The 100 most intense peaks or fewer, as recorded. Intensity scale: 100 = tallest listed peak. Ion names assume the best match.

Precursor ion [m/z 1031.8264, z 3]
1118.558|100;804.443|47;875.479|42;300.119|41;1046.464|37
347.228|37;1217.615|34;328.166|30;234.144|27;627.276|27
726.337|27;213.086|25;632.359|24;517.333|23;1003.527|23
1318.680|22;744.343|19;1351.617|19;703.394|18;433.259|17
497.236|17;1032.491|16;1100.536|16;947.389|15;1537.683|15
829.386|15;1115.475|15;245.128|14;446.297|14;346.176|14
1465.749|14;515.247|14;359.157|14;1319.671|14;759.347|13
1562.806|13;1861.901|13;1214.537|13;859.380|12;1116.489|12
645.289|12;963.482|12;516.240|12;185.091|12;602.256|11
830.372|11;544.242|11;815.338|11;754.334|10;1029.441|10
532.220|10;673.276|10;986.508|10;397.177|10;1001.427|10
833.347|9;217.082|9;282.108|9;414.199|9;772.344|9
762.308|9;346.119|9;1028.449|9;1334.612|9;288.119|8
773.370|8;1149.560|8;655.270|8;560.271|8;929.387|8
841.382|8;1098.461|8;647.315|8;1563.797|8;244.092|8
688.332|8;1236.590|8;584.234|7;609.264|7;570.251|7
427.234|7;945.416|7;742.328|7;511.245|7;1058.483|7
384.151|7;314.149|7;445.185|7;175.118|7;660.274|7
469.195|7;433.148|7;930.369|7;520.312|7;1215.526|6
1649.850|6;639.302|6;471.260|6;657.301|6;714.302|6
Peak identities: 185.091 -> int(SP), 213.086 -> int(PD), 217.082 -> b2, 234.144 -> y2, 244.092 -> int(DQ), 245.128 -> int(PF), 282.108 -> int(PDS-18), 288.119 -> b3, 300.119 -> int(PDS), 328.166 -> int(PFT-18), 346.119 -> int(C(cam)AN), 346.176 -> int(PFT), 347.228 -> y3, 359.157 -> int(ATAD), 384.151 -> b5-18, 414.199 -> int(VDQA), 433.148 -> int(SC(cam)AN), 445.185 -> int(C(cam)ANV), 446.297 -> y4, 497.236 -> b6-18, 515.247 -> b6, 517.333 -> y5, 544.242 -> int(PDSPF), 560.271 -> int(PFTVD), 632.359 -> y6, 645.289 -> int(PDSPFT), 688.332 -> int(PFTVDQ), 703.394 -> y7, 762.308 -> b8, 804.443 -> y8, 815.338 -> b9-18, 833.347 -> b9, 875.479 -> y9, 929.387 -> b10-18, 930.369 -> b10-17, 947.389 -> b10, 986.508 -> y10-17, 1003.527 -> y10, 1028.449 -> b11-18, 1029.441 -> b11-17, 1046.464 -> b11, 1115.475 -> b12-18, 1118.558 -> y11, 1214.537 -> b13-18, 1217.615 -> y12, 1318.680 -> y13, 1465.749 -> y14, 1562.806 -> y15, 1563.797 -> y15 iso1, 1649.850 -> y16, 1861.901 -> y18
Match: TDAGGLSC(cam)ANVSVPDSPFTVDQATADAVLSK (firm, 99%)
Calculated monoisotopic mass: 3092.4608 Da; Mass error: -1.1 ppm; Bonds covered: 23 of 30; Protein match: Inorganic pyrophosphatase (g.23626, A0A1B6EPR7); Measured neutral mass: 3092.457 Da

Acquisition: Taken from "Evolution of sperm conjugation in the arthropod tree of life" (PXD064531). Conditions of this sample: organism: Cuerna striata; material: spermatostyles (pooled from several males); extract: SDS-PAGE gel slice, in-gel tryptic digest; fraction: gel slice 3. Protease used: trypsin. For these measurements the instrument was Orbitrap Fusion Lumos.